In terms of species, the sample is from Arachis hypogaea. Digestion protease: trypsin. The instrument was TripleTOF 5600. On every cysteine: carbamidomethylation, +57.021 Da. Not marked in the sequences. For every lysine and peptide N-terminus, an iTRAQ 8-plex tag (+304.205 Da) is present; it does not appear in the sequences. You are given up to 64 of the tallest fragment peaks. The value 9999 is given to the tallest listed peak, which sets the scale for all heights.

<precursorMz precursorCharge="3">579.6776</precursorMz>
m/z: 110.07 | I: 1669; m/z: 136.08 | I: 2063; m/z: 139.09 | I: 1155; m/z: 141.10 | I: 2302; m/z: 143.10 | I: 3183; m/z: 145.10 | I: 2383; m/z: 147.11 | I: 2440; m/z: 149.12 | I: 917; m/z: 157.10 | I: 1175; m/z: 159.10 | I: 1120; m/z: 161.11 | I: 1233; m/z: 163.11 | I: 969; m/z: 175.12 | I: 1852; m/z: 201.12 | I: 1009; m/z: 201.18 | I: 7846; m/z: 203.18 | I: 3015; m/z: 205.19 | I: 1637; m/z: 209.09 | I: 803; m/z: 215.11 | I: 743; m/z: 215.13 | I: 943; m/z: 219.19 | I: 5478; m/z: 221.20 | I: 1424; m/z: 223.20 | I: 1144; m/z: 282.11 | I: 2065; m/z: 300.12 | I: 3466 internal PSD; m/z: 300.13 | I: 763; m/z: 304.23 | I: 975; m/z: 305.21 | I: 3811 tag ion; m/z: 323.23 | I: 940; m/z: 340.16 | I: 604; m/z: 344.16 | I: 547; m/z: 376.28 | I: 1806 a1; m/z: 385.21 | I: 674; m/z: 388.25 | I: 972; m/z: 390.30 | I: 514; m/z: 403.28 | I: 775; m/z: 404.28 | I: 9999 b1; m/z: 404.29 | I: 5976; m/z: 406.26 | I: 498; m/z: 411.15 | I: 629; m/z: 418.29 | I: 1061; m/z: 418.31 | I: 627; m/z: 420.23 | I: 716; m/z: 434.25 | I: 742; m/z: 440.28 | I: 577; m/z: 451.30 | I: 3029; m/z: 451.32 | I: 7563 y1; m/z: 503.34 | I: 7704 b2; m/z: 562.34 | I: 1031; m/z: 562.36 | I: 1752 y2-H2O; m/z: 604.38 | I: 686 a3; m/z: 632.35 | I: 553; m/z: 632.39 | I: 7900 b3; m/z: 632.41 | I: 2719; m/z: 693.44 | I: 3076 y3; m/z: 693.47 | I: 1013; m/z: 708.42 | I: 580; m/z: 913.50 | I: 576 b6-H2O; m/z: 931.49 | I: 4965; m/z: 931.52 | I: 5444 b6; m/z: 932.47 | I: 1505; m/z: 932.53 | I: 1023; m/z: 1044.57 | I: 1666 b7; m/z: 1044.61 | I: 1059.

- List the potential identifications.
  VVEPSDIIEK
Confidence: almost certain, 99%

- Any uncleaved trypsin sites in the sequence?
  Count: 0.

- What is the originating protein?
  Methanethiol oxidase (Ahy_B04g069106, A0A444ZBQ0), residues 127 to 136; the same sequence is also encoded elsewhere (other genes: 1).

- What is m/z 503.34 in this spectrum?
  m/z 503.34 is labelled b2, which refers to the first 2 residues (VV), charge 1+.